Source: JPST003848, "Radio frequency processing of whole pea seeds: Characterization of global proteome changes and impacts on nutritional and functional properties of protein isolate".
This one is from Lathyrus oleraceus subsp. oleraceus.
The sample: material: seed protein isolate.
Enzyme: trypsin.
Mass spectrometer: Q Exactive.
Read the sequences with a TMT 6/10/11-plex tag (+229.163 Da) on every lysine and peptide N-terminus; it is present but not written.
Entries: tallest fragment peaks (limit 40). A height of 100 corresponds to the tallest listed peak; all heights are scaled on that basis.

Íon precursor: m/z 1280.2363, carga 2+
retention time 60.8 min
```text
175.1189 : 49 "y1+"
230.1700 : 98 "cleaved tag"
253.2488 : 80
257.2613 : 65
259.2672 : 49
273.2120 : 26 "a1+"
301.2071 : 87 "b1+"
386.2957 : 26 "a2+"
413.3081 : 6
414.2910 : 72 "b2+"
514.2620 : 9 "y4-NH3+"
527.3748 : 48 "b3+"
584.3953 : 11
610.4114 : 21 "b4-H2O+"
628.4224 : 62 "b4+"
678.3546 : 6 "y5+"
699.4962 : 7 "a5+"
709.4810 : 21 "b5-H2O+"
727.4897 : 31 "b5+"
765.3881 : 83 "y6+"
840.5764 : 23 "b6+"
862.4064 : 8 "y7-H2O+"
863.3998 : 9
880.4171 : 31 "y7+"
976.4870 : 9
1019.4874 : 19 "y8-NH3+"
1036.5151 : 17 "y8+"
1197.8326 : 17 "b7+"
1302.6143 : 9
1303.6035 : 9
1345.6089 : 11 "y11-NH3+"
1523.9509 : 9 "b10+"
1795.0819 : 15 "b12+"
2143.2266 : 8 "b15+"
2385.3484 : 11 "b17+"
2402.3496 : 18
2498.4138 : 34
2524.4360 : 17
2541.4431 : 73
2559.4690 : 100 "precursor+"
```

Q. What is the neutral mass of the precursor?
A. The calculation (m/z − 1.00728) × 2 returns 2558.458 Da.

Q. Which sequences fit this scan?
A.
- AILTVLKPNDRDSFNLER (99%)

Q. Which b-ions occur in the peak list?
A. b1, b2, b3, b4, b5, b6, b7, b10, b12, b15 and b17.

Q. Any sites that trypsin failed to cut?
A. Missed sites: 1, after R11.